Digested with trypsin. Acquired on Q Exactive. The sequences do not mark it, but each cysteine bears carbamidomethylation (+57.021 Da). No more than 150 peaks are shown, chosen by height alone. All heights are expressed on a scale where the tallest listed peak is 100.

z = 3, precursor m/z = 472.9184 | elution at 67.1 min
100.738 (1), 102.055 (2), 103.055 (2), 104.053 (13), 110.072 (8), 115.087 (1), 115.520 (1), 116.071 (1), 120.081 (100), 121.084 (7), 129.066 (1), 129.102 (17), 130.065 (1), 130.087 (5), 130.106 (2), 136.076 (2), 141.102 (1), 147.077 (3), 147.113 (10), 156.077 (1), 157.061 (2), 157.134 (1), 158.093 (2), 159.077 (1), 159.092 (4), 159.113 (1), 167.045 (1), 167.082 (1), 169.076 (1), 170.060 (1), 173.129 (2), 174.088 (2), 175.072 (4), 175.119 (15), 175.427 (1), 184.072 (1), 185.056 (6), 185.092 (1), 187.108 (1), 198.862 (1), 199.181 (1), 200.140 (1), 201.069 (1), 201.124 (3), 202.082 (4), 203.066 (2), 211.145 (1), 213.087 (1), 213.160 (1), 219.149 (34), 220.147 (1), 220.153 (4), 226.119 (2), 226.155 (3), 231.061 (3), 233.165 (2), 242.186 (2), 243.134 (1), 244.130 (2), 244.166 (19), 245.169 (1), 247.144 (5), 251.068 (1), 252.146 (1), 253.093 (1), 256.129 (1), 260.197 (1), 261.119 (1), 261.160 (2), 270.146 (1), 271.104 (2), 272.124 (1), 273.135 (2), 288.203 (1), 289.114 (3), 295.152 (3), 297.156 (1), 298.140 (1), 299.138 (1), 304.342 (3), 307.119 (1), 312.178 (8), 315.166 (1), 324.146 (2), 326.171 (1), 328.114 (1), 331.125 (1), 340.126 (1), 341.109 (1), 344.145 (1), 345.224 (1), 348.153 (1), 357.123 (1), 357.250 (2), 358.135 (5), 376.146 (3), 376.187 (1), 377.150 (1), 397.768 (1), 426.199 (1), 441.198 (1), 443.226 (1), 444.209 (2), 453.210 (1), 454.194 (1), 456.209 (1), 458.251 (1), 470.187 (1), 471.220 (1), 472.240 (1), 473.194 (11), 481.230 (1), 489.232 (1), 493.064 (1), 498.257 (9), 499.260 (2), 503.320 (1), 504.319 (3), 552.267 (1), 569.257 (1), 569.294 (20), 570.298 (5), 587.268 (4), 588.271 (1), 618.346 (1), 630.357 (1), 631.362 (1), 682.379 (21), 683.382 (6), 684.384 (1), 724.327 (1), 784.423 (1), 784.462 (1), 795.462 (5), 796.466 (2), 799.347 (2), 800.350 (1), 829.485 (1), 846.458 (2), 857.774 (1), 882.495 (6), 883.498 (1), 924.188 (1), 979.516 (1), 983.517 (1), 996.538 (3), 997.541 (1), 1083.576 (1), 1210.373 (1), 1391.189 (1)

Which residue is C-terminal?
That is arginine (R).

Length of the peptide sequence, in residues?
Length: 12 residues.

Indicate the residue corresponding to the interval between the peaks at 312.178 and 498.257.
The peaks are 186.079 apart, matching tryptophan (W) with residue mass 186.079.

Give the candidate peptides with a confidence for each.
- FVSSNSLLAWHR [99%]

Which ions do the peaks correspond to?
110.072 (immonium H), 120.081 (immonium F), 121.084 (immonium F 13C), 147.077 (internal-SS-CO), 157.061 (internal-SS-H2O), 158.093 (y1-NH3), 159.092 (immonium W), 159.113 (internal-VS-CO), 173.129 (internal-SL-CO), 174.088 (internal-SN-CO), 175.072 (internal-SS), 175.119 (y1), 184.072 (internal-SN-H2O), 187.108 (internal-VS), 201.124 (internal-SL), 202.082 (internal-SN), 219.149 (a2), 220.153 (a2 13C), 247.144 (b2), 271.104 (internal-SSN-H2O), 289.114 (internal-SSN), 295.152 (y2-NH3), 297.156 (internal-NSL-H2O), 312.178 (y2), 315.166 (internal-NSL), 324.146 (internal-WH), 376.146 (internal-SSNS), 377.150 (internal-SSNS 13C), 481.230 (y3-NH3), 498.257 (y3), 499.260 (y3 13C), 552.267 (y4-NH3), 569.294 (y4), 570.298 (y4 13C), 682.379 (y5), 683.382 (y5 13C), 684.384 (y5 13C2), 795.462 (y6), 796.466 (y6 13C), 882.495 (y7), 883.498 (y7 13C), 979.516 (y8-NH3), 996.538 (y8), 997.541 (y8 13C), 1083.576 (y9)